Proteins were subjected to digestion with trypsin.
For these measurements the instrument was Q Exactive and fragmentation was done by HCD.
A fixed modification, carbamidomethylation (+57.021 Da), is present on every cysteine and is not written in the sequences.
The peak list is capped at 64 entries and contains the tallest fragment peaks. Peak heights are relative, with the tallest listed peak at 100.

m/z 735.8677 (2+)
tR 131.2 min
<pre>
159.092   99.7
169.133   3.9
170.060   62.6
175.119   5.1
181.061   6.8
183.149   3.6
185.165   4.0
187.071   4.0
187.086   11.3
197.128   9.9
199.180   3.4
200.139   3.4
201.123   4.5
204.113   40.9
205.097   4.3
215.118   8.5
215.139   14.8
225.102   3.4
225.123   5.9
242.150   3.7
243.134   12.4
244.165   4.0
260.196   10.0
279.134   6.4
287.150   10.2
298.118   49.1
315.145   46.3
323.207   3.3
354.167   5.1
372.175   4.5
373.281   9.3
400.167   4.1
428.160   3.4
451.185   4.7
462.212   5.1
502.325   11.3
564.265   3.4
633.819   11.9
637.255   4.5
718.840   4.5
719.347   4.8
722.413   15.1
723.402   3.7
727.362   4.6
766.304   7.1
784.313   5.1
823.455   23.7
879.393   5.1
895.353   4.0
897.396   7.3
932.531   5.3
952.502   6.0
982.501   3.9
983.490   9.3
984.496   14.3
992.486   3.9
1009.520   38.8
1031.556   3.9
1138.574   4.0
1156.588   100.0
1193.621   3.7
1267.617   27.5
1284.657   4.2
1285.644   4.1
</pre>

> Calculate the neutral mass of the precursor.
Evaluating 2 × (m/z − 1.00728) gives 1469.721 Da.

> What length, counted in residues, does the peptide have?
A total of 12 residues.

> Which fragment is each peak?
260.20 → y_2
373.28 → y_3
502.33 → y_4
722.41 → y_6
823.46 → y_7
952.50 → y_8
1009.52 → y_9
1156.59 → y_10
1284.66 → y_11
315.15 → b_2
462.21 → b_3
992.49 → y_9-NH3
1138.57 → y_10-H2O
1267.62 → y_11-NH3
633.82 → y_11-H2O++
298.12 → b_2-NH3
287.15 → a_2
727.36 → precursor-NH3++
187.07 → internal GE
205.10 → internal FG
215.14 → internal EL-CO
225.12 → internal EL-H2O
243.13 → internal EL
451.19 → internal ETGY
159.09 → Imm-W

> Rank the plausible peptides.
{"WQFGETGYELLK": "99%"}

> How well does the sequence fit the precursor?
From the calculated m/z, 735.8668, an error of +1.2 ppm follows.

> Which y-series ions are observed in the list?
y2, y3, y4, y6, y7, y8, y9, y10 and y11.

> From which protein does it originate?
D-lactate dehydrogenase (dld1, O67645), residues 451 to 462.

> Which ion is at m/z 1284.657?
The ion observed at m/z 1284.657 is y_11. It represents the last 11 residues (QFGETGYELLK), charge 1+.